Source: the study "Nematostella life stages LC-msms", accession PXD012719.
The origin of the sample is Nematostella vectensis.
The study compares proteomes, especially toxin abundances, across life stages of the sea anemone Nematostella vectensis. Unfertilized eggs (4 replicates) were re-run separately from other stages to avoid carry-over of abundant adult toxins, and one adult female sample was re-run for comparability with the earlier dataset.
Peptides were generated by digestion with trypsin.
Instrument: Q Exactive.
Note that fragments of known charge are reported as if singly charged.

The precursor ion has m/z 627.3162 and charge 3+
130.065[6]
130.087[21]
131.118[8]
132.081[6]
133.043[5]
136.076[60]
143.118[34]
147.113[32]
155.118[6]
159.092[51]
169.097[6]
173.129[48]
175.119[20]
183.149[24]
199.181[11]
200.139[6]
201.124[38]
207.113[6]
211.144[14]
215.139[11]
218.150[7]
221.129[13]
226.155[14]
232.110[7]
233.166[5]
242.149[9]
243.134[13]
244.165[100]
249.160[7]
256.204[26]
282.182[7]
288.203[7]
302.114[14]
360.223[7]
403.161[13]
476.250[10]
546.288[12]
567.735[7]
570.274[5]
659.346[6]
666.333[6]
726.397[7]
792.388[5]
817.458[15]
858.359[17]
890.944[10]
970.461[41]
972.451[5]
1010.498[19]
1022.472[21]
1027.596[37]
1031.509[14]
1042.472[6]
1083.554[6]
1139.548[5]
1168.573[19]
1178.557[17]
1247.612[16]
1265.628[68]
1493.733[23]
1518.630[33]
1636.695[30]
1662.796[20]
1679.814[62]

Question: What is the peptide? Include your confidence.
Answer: VTWDLPHGWDSQTIPK
Reliability: 99%
Runners-up: -

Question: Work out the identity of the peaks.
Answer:
m/z 130.087: y1-NH3
m/z 147.113: y1
m/z 159.092: immonium W
m/z 173.129: a2
m/z 183.149: internal LP-CO
m/z 201.124: b2
m/z 211.144: internal LP
m/z 215.139: internal TI
m/z 226.155: y2-H2O
m/z 244.165: y2
m/z 302.114: internal WD
m/z 403.161: internal TWD
m/z 890.944: y15²⁺
m/z 1031.509: y9
m/z 1168.573: y10
m/z 1247.612: y11-H2O
m/z 1265.628: y11
m/z 1493.733: y13
m/z 1662.796: y14-NH3
m/z 1679.814: y14

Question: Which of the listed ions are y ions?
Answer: y1, y2, y9, y10, y11, y13, y14 and y15.

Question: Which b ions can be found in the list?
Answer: b2.

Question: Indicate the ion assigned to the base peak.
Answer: Ion: y2. m/z: 244.165. Corresponds to the last 2 residues (PK), charge 1+.